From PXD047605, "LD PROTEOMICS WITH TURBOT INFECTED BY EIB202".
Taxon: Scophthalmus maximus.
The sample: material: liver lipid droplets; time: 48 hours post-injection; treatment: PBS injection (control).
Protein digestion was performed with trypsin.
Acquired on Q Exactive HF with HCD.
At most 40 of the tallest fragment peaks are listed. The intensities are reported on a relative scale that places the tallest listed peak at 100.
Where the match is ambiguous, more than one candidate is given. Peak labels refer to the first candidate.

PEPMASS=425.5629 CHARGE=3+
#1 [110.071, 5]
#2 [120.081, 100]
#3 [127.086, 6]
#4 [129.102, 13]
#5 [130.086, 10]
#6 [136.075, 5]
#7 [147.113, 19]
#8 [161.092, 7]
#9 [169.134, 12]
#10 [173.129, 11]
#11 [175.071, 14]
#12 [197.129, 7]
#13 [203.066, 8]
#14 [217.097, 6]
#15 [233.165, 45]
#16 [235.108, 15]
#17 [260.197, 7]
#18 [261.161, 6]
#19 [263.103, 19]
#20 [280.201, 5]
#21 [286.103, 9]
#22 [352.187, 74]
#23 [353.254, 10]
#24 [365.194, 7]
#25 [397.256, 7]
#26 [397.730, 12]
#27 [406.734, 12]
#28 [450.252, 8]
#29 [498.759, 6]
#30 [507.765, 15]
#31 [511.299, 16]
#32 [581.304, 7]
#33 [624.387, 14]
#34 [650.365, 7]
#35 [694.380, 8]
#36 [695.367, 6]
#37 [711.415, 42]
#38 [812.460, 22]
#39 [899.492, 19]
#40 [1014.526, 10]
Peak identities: 147.113 (y1+), 260.197 (y2+), 397.256 (y3+), 511.299 (y4+), 624.387 (y5+), 711.415 (y6+), 812.460 (y7+), 406.734 (y7++), 899.492 (y8+), 450.252 (y8++), 1014.526 (y9+), 507.765 (y9++), 581.304 (y10++), 261.161 (b2+), 129.102 (y1-H2O+), 130.086 (y1-NH3+), 694.380 (y6-NH3+), 397.730 (y7-H2O++), 498.759 (y9-H2O++), 233.165 (a2+), 175.071 (internal DS-CO), 203.066 (internal DS), 235.108 (internal FD-CO), 263.103 (internal FD), 365.194 (internal LNH), 110.071 (Imm-H), 120.081 (Imm-F)
Best candidate: LFDSTSLNHIK, secure
Mods: none
Matched intensity: 74%
Bond coverage: 10 of 10
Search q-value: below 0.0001
Species: Scophthalmus maximus
Neutral mass: 1273.667 Da
Order not fixed by the main ion series: none